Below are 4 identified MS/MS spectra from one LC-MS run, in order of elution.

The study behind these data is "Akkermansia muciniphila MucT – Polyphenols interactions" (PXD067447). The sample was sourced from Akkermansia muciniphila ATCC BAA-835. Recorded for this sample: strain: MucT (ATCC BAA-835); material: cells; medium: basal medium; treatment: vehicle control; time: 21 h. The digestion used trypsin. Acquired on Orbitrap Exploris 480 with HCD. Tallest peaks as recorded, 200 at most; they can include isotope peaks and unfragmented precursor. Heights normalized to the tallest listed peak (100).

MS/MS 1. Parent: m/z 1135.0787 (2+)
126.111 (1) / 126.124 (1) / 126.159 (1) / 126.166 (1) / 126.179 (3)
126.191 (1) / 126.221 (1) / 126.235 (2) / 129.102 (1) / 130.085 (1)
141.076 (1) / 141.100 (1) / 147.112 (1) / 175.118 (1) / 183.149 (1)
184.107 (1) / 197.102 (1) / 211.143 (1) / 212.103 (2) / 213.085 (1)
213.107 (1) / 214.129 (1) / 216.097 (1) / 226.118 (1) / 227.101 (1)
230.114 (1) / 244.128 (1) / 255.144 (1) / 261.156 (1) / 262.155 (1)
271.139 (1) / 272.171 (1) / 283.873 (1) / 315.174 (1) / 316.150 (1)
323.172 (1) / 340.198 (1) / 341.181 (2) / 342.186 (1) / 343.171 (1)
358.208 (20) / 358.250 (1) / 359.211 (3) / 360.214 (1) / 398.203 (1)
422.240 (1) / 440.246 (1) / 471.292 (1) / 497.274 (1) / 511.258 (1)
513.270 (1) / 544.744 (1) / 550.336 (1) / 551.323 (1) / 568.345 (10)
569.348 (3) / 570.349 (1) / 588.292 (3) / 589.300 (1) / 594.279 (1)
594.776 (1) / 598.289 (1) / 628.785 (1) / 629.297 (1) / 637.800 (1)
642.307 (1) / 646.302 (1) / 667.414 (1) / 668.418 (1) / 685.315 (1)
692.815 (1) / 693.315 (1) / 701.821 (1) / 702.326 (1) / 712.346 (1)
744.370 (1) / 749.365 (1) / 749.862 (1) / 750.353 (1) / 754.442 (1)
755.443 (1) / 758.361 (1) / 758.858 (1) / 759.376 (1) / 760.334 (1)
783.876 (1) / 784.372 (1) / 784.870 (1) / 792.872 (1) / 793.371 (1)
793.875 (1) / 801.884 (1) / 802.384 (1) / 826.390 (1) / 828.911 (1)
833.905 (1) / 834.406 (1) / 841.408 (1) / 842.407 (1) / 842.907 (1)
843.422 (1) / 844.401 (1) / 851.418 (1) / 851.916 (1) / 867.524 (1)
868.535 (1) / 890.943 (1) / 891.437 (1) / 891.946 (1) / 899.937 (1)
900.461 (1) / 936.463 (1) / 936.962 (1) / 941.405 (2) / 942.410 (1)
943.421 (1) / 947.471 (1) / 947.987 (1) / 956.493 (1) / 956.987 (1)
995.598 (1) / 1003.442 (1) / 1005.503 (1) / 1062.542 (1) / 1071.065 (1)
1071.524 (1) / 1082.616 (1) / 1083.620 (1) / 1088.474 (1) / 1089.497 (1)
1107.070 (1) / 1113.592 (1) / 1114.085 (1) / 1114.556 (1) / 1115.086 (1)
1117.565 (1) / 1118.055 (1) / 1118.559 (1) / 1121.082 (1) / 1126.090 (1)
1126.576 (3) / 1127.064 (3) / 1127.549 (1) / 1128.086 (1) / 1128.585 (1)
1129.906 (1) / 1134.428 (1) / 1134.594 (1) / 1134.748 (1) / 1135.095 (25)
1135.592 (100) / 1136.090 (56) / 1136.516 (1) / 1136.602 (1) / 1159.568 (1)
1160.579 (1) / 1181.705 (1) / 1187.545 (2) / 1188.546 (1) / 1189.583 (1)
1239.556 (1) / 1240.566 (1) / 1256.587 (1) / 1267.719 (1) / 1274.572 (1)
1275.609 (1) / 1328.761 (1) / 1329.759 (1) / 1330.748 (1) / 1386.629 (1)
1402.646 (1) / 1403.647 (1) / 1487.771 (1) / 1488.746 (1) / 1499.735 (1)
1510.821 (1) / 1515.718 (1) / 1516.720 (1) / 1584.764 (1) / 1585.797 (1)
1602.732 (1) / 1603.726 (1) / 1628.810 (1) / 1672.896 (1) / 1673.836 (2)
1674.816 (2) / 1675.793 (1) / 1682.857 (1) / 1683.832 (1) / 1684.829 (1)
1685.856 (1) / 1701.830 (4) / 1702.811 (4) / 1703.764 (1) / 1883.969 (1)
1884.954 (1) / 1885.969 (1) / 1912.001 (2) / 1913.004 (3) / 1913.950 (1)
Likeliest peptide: GREPASNNDFVSQLSVPIPNK (0.99)
Fragment ions: y(3) (358.208) | y(5) (568.345) | b(16) (1701.830) | y(3) M+1 (359.211) | prec-NH3++ (1126.576) | y(5) M+1 (569.348) | b(9) (941.405) | int. PN (212.103) | y(3)-NH3 (341.181) | b(11) (1187.545) | y(3)-H2O (340.198) | y(2) (261.156) | y(7) (754.442) | y(6) (667.414) | b(15)-H2O++ (792.872) | b(9) M+1 (942.410) | b(15)-H2O++ M+1 (793.371) | b(16)-NH3++ (842.907) | y(1)-H2O (129.102) | prec-H2O++ (1126.090) | b(11) M+1 (1188.546) | b(3) (343.171) | b(16)-H2O++ (842.407) | b(15) (1602.732) | y(10) (1082.616) | b(14) (1515.718) | b(14)++ (758.361) | b(16)-H2O (1683.832) | y(12) (1328.761) | int. PI-CO (183.149) | b(14) M+1 (1516.720) | b(13) (1402.646) | y(12) M+1 (1329.759) | b(10) (1088.474) | b(14)++ M+1 (758.858) | b(15) M+1 (1603.726) | y(8) (867.524) | b(13)++ (701.821) | b(15)++ M+1 (802.384) | b(12) (1274.572) | b(13) M+1 (1403.647) | b(13)++ M+1 (702.326) | y(10) M+1 (1083.620) | b(13)-H2O++ (692.815) | y(1) (147.112) | y(5)-NH3 (551.323) | y(7) M+1 (755.443) | b(15)++ (801.884) | b(5) (511.258) | b(16)-H2O M+1 (1684.829) | b(13)-H2O++ M+1 (693.315) | b(17)++ (899.937) | b(16)++ (851.418) | b(12)-H2O++ (628.785) | b(15)-H2O++ M+2 (793.875) | y(4) (471.292) | int. PI (211.143) | b(11)++ (594.279) | int. PIPN (422.240) | b(14)-H2O++ M+1 (749.862) | y(2)-NH3 (244.128) | b(8) (826.390) | b(17)-NH3++ (891.437) | int. EP (227.101) | y(3)-NH3 M+1 (342.186) | int. SQ (216.097) | b(18)++ M+1 (956.987) | y(5) M+2 (570.349) | y(6) M+1 (668.418) | b(18)++ (956.493) | int. PN-CO (184.107) | a(3) (315.174) | b(7) (712.346) | b(17)-NH3++ M+1 (891.946) | b(12)++ (637.800) | b(17)-H2O++ (890.943) | b(10)++ (544.744) | b(16)++ M+1 (851.916) | b(2) (214.129) | b(9) M+2 (943.421) | b(14)-H2O++ (749.365) | y(9) (995.598) | b(6) (598.289) | b(18)-H2O++ (947.471) | b(11)++ M+1 (594.776) | y(11) (1181.705) | int. PN M+1 (213.107) | y(1)-NH3 (130.085) | b(2)-NH3 (197.102) | y(3) M+2 (360.214)

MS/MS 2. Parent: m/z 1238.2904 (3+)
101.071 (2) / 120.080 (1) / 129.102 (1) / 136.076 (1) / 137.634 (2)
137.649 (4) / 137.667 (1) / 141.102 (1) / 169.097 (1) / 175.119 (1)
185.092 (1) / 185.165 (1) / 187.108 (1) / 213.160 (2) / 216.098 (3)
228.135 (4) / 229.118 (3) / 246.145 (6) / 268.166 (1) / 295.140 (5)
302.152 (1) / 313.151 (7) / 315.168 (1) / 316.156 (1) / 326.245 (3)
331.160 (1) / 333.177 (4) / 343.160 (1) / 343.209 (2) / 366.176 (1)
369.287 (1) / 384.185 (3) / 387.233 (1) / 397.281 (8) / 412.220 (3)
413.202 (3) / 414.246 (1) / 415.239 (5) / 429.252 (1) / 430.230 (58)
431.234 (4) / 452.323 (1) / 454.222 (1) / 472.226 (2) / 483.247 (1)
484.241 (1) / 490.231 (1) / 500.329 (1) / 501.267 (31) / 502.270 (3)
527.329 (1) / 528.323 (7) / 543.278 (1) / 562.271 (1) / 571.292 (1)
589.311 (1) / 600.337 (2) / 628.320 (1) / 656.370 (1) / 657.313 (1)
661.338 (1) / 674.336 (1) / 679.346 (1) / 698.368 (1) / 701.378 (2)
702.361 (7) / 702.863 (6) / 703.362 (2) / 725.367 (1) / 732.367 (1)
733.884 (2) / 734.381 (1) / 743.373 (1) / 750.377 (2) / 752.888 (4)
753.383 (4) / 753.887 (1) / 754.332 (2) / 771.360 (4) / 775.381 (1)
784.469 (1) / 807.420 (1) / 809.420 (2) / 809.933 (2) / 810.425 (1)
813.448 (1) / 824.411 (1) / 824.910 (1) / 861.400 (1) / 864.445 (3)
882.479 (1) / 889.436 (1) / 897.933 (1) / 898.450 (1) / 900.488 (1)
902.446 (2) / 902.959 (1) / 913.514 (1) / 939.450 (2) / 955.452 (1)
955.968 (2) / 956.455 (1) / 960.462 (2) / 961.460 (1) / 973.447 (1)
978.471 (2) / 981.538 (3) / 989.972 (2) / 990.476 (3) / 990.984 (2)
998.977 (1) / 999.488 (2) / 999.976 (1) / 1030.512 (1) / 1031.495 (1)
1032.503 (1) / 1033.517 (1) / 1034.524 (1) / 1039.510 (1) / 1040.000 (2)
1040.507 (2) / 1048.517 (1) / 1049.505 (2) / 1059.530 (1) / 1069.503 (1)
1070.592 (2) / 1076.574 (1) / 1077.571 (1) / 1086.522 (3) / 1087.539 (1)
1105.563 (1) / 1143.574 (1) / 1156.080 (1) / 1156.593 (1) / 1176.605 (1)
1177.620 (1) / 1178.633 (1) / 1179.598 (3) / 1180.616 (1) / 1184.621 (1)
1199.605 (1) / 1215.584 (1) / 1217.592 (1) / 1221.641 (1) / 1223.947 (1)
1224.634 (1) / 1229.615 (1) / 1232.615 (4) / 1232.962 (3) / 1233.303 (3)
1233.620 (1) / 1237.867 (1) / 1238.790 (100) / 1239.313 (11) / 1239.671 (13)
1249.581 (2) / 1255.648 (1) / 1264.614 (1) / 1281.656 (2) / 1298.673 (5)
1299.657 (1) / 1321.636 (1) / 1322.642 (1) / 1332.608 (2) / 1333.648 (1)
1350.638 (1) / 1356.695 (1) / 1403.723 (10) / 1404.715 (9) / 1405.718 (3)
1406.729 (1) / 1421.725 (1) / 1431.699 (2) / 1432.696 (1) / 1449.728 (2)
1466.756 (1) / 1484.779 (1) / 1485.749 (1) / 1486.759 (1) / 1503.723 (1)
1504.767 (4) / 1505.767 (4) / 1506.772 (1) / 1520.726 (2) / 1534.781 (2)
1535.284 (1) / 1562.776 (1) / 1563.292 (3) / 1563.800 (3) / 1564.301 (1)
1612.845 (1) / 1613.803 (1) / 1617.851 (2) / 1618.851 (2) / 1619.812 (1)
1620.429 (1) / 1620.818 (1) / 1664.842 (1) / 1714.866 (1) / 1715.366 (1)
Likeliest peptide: VSVTCVGPENRITQYFDSVITPETYEKELAPAR (0.90)
Fragment ions: y(12) (1403.723) | y(12) M+1 (1404.715) | y(12)++ (702.361) | y(12)++ M+1 (702.863) | y(13) (1504.767) | y(13)++ M+1 (753.383) | y(13) M+1 (1505.767) | y(13)++ (752.888) | prec-NH3+++ (1232.615) | b(18)-H2O++ M+1 (990.476) | y(12) M+2 (1405.718) | y(14) (1617.851) | y(12)++ M+2 (703.362) | b(5)-H2O (472.226) | b(18)-H2O++ M+2 (990.984) | b(27)-NH3++ (1520.726) | y(14) M+1 (1618.851) | b(18)-H2O++ (989.972) | b(19)-NH3++ (1040.000) | b(14)-H2O++ (733.884) | y(3) (343.209) | Q immonium (101.071) | y(14)++ (809.420) | b(19)-NH3++ M+1 (1040.507) | b(17)++ (955.452) | y(1) (175.119) | y(13) M+2 (1506.772) | y(9) (1076.574) | b(3)-H2O (268.166) | b(14)-H2O (1466.756) | b(19)-H2O++ (1039.510) | b(6)-H2O (571.292) | b(2)-H2O (169.097) | b(15)++ (824.411) | y(13)++ M+2 (753.887) | b(5) (490.231) | b(18)++ (998.977) | y(7) (784.469) | y(25)++ (1485.749) | y(27)++ (1562.776) | y(6) (656.370) | y(4) (414.246) | b(8) (743.373) | y(9) M+1 (1077.571) | b(12) (1255.648) | y(5) (527.329) | b(15)++ M+1 (824.910) | b(13) (1356.695) | b(16)-NH3++ (889.436) | y(21)++ (1229.615) | b(19)++ (1048.517) | y(12) M+3 (1406.729) | b(2) (187.108) | y(8) (913.514) | F immonium (120.080) | b(12)++ (628.320) | Y immonium (136.076) | b(14)-H2O++ M+1 (734.381) | y(18)++ (1033.517) | b(8)-H2O (725.367)

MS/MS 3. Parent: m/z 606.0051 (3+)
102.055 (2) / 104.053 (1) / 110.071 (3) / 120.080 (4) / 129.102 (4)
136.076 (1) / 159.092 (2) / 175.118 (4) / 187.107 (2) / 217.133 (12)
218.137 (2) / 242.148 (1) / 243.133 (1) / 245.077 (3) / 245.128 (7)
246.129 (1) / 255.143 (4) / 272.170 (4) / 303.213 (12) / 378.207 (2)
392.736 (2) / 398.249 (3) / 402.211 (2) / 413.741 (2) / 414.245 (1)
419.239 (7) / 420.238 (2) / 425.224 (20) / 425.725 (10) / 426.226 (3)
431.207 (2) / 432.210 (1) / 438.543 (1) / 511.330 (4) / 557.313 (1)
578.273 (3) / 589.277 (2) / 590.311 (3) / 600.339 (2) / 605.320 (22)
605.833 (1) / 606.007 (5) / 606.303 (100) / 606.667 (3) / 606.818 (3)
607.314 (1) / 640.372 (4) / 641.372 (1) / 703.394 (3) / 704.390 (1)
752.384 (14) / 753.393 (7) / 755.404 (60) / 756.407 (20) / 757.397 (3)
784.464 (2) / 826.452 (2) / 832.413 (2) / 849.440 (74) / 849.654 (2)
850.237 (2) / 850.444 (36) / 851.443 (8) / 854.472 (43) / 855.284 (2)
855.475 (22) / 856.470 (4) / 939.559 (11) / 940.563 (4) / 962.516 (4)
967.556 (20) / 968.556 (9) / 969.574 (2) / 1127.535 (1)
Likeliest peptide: RQLLEDVLPFWFPR (0.99)
Fragment ions: y(6) (849.440) | b(6) (755.404) | b(7) (854.472) | y(6) M+1 (850.444) | b(7) M+1 (855.475) | b(6) M+1 (756.407) | y(6)++ (425.224) | b(8) (967.556) | y(5) (752.384) | int. PF-CO (217.133) | a(8) (939.559) | y(6)++ M+1 (425.725) | b(8) M+1 (968.556) | y(6) M+2 (851.443) | y(5) M+1 (753.393) | int. PF (245.128) | y(3) (419.239) | y(2) (272.170) | a(8) M+1 (940.563) | F immonium (120.080) | b(4) (511.330) | y(7) (962.516) | b(5) (640.372) | y(2)-NH3 (255.143) | y(1) (175.118) | y(6)++ M+2 (426.226) | int. ED (245.077) | b(3) (398.249) | int. PFWF (578.273) | int. PFW (431.207) | b(6)++ (378.207) | y(3) M+1 (420.238) | E immonium (102.055) | y(6)-NH3 (832.413) | W immonium (159.092) | int. PF-CO M+1 (218.137) | y(3)-NH3 (402.211) | b(5) M+1 (641.372) | int. QL (242.148) | int. PFW M+1 (432.210) | int. LE (243.133) | int. PF M+1 (246.129)

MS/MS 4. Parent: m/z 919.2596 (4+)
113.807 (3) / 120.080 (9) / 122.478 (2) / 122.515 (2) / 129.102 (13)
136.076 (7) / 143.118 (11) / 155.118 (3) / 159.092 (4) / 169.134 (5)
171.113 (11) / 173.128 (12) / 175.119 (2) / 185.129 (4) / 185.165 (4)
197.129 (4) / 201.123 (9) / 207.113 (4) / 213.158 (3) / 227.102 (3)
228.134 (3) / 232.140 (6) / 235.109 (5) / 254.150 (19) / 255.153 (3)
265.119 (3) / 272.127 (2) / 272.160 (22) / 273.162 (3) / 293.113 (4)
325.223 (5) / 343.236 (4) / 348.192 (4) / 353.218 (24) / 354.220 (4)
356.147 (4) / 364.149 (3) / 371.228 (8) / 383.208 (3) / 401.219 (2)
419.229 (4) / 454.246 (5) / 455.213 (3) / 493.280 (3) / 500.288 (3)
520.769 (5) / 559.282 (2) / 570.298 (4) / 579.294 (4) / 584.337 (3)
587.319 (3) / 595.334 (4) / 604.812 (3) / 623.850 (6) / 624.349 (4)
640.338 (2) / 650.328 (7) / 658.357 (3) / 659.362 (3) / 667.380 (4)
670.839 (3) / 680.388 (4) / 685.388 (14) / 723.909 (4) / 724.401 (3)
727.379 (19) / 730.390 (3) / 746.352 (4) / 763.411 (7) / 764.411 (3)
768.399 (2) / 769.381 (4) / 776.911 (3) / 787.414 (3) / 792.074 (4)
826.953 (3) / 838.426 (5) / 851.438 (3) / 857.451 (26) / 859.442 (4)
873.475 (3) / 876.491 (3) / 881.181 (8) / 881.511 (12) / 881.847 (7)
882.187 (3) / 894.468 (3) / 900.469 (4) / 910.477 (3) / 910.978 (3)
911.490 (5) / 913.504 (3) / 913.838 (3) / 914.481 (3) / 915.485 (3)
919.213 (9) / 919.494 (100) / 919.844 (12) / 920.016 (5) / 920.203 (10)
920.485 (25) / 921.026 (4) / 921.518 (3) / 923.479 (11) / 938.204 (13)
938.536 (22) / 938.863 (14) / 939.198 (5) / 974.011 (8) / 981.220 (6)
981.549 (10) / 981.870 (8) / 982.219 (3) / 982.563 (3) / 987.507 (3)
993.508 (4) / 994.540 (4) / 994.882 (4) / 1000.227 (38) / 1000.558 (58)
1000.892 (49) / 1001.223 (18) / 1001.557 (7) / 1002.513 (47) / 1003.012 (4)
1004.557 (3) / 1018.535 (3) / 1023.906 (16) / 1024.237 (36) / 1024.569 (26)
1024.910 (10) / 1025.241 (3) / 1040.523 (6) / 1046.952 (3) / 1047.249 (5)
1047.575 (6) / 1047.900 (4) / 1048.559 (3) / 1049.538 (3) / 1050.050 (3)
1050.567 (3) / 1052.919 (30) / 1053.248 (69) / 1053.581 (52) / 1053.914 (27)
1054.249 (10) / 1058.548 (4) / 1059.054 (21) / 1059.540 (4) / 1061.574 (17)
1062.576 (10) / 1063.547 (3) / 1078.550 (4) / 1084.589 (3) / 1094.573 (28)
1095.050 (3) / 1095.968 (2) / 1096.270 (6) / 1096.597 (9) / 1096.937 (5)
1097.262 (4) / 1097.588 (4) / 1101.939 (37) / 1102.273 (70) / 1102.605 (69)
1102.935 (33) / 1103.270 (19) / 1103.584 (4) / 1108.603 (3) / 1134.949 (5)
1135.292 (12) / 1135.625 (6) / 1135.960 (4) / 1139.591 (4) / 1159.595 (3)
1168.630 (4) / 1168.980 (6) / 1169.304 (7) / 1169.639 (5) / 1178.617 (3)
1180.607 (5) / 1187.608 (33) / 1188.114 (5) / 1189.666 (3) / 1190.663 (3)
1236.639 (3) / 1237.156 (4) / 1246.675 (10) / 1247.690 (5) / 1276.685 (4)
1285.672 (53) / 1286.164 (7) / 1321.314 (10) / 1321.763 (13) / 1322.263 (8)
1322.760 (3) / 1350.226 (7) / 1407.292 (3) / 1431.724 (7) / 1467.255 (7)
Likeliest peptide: AVTVFSAGEGNPYASIRIPALLSIGKGQLLAFAEGR (0.99)
Fragment ions: y(32)+++ M+1 (1102.273) | y(32)+++ M+2 (1102.605) | y(31)+++ M+1 (1053.248) | y(29)+++ M+1 (1000.558) | y(31)+++ M+2 (1053.581) | y(29)+++ M+2 (1000.892) | y(29)+++ (1000.227) | y(32)+++ (1101.939) | y(30)+++ M+1 (1024.237) | y(32)+++ M+3 (1102.935) | y(31)+++ (1052.919) | y(31)+++ M+3 (1053.914) | y(30)+++ M+2 (1024.569) | b(4)-H2O (353.218) | y(27)+++ M+1 (938.536) | b(3) (272.160) | b(3)-H2O (254.150) | y(29)+++ M+3 (1001.223) | y(10) (1061.574) | y(30)+++ (1023.906) | y(27)+++ M+2 (938.863) | y(27)+++ (938.204) | y(25)+++ M+1 (881.511) | y(33)+++ M+1 (1135.292) | a(2) (143.118) | b(2) (171.113) | y(28)+++ M+1 (981.549) | y(30)+++ M+3 (1024.910) | y(12) (1246.675) | y(10) M+1 (1062.576) | F immonium (120.080) | y(25)+++ (881.181) | b(4) (371.228) | y(7) (763.411) | y(6) (650.328) | Y immonium (136.076) | y(25)+++ M+2 (881.847) | y(33)+++ M+2 (1135.625) | y(2) (232.140) | y(12)++ (623.850) | y(28)+++ (981.220) | y(27)+++ M+3 (939.198) | y(33)+++ (1134.949) | y(12)++ M+1 (624.349) | b(4)-H2O M+1 (354.220) | y(11)++ (595.334) | y(34)+++ (1168.630) | int. TVF (348.192) | a(4) (343.236) | y(13)++ (680.388) | y(5) (579.294) | y(33)+++ M+3 (1135.960) | y(14)++ (723.909) | b(6)-H2O (587.319) | y(25)+++ M+3 (882.187) | y(9) (1004.557) | b(7)-H2O (658.357) | y(11) M+1 (1190.663) | y(11) (1189.666) | y(7) M+1 (764.411) | b(21)-NH3++ (1049.538) | b(3)-H2O M+1 (255.153) | y(8) (876.491) | b(5)-H2O (500.288) | b(3) M+1 (273.162) | y(1) (175.119)